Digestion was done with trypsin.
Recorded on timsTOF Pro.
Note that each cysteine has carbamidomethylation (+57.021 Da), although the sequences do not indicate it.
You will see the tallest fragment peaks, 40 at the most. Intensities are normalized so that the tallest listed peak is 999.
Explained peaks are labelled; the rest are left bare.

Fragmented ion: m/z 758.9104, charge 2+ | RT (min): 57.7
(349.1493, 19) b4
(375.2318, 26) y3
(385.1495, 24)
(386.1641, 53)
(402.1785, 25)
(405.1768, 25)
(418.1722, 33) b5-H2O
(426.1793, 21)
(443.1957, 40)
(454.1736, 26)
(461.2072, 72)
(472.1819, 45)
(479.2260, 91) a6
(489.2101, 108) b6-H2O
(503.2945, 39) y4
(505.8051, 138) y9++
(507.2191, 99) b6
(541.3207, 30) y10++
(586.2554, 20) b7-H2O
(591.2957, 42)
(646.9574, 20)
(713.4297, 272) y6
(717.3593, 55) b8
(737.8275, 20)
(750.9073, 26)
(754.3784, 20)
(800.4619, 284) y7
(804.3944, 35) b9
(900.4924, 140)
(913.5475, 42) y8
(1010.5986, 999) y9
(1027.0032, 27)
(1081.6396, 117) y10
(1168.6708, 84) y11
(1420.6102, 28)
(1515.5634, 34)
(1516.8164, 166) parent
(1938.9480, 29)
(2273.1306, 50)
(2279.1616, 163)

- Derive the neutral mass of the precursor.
  With 1.00728 as the proton mass, (m/z − 1.00728) × 2 = 1515.806 Da.

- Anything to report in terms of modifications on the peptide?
  Negative.

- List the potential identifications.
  {"GFGSSAPLSPIQTVR": 0.99}